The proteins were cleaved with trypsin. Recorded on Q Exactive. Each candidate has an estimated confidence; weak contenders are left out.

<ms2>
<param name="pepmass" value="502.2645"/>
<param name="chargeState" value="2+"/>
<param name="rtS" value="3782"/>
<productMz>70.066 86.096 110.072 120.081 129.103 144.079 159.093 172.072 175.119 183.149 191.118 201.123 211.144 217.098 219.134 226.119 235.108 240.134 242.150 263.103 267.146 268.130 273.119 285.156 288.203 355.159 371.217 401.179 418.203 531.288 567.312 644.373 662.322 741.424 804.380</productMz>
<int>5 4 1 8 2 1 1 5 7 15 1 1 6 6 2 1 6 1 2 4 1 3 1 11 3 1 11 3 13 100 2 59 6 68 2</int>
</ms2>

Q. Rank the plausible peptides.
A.
1. FDPIIQDR - very strong, 99%

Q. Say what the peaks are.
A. imm. P (70.066), imm. L/I (86.096), imm. F (120.081), y1 (175.119), PI-CO internal (183.149), PI internal (211.144), a2 (235.108), IQ internal (242.150), b2 (263.103), y2-NH3 (273.119), y6 2+ (371.217), y3-NH3 (401.179), y3 (418.203), y4 (531.288), PIIQD internal (567.312), y5 (644.373), y6 (741.424)

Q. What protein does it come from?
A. Creatine kinase M-type (Ckm, P07310), residues 89 to 96.

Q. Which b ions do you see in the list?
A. b2.